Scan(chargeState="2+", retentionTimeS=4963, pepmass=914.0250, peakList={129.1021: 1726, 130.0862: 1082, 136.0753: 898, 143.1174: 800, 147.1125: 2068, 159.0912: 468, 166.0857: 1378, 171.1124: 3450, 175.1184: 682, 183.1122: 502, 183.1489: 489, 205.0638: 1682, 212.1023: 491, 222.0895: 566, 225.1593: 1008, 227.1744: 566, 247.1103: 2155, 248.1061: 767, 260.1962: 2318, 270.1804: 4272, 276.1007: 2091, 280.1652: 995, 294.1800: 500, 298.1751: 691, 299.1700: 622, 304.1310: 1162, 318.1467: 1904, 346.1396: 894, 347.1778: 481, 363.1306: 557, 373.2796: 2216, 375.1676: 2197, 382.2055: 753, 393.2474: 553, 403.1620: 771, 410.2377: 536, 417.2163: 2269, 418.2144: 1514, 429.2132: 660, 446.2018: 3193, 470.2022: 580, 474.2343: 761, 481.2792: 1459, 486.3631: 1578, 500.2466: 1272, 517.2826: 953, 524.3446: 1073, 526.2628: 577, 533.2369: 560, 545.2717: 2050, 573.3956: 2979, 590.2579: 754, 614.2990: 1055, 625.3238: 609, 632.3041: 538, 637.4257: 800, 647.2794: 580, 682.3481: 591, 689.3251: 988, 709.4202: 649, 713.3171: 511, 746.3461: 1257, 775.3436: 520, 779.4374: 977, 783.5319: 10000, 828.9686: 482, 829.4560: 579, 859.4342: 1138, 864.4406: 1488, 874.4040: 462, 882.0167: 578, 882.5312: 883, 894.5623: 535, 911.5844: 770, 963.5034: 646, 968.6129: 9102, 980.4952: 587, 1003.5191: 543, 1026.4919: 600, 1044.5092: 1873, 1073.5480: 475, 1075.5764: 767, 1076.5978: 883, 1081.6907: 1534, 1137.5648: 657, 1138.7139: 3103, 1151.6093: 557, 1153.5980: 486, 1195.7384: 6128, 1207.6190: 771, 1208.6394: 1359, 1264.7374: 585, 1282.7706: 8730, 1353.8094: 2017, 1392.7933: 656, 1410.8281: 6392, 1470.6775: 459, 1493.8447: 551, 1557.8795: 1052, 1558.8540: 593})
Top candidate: VAVM[+15.9949]GASGGIGQPLSLLLK
Probability correct: 99%
Molecular formula: C81H143N21O24S | Error: +1.0 ppm | Matched intensity: 74% | Source protein: Malate dehydrogenase (A0A7M7Q803) | Protein's organism: Nasonia vitripennis | Neutral mass: 1826.035 Da
Fragment assignments: y1 at 147.1125 | y2 at 260.1962 | y3 at 373.2796 | y4 at 486.3631 | y5 at 573.3956 | y7 at 783.5319 | y8 at 911.5844 | y9 at 968.6129 | y10 at 1081.6907 | y11 at 1138.7139 | y12 at 1195.7384 | y13 at 1282.7706 | y14 at 1353.8094 | y15 at 1410.8281 | y16 at 1557.8795 | y16++ at 779.4374 | y17++ at 828.9686 | b2 at 171.1124 | b3 at 270.1804 | b4 at 417.2163 | b5 at 474.2343 | b6 at 545.2717 | b7 at 632.3041 | b8 at 689.3251 | b9 at 746.3461 | b10 at 859.4342 | b12 at 1044.5092 | y1-H2O at 129.1021 | y1-NH3 at 130.0862 | y8-NH3 at 894.5623 | b5-CH4SO at 410.2377 | b6-CH4SO at 481.2792 | b7-H2O at 614.2990 | b9-CH4SO at 682.3481 | b12-H2O at 1026.4919 | a2 at 143.1174 | a6 at 517.2826 | p-CH4SO++ at 882.0167 | internal-M[+15.9949]G at 205.0638 | internal-LL at 227.1744 | internal-VM[+15.9949] at 247.1103 | internal-M[+15.9949]GA at 276.1007 | internal-PLS-H2O at 280.1652 | internal-PLS at 298.1751 | internal-IGQ at 299.1700 | internal-VM[+15.9949]G at 304.1310 | internal-AVM[+15.9949] at 318.1467 | internal-M[+15.9949]GAS at 363.1306 | internal-AVM[+15.9949]G at 375.1676 | internal-PLSLL at 524.3446 | internal-PLSLLL at 637.4257

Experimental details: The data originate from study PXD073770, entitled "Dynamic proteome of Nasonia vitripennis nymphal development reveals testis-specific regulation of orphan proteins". organism=Nasonia vitripennis. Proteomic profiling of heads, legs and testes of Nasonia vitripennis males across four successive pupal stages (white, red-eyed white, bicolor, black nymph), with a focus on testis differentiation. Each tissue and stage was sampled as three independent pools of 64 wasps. Proteins were subjected to digestion with trypsin. The instrument in this experiment was Q Exactive HF.